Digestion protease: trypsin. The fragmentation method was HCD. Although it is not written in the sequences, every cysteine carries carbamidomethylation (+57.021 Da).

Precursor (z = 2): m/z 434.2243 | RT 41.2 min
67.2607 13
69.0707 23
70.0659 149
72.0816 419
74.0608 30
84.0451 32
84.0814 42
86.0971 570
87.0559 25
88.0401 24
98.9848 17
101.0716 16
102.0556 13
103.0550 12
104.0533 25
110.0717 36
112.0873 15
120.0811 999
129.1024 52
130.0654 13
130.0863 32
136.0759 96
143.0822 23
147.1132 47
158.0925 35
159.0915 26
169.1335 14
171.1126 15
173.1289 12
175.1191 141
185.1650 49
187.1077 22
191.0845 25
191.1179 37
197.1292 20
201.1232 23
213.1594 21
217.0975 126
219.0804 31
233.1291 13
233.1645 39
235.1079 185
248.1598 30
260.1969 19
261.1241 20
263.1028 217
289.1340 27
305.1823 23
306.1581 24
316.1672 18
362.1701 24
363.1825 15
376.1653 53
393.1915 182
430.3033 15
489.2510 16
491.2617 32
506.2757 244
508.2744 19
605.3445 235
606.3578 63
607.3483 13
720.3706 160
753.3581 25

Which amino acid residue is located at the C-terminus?
R = arginine.

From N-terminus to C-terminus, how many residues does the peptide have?
7 residues in total.

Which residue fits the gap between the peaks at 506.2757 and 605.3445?
Difference 99.0688, in line with valine (V) (residue mass 99.0684).

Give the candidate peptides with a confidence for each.
FDVISMR, 99%

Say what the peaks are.
y1 175.1191
y2 306.1581
y3 393.1915
y4 506.2757
y5 605.3445
y6 720.3706
b2 263.1028
b3 362.1701
y1-NH3 158.0925
y2-NH3 289.1340
y3-NH3 376.1653
y4-NH3 489.2510
a2 235.1079
IS-CO internal 173.1289
VI-CO internal 185.1650
SM-CO internal 191.0845
IS internal 201.1232
VI internal 213.1594
SM internal 219.0804
imm(V) 72.0816
imm(L/I) 86.0971
imm(D) 88.0401
imm(M) 104.0533
imm(R-NH3) 112.0873
imm(F) 120.0811

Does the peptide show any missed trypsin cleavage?
Count: 0.

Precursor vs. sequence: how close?
The error is +2.3 ppm relative to the theoretical m/z of 434.2233.

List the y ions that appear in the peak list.
y1, y2, y3, y4, y5 and y6.

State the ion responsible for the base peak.
m/z 120.0811 = imm(F); the immonium ion of phenylalanine.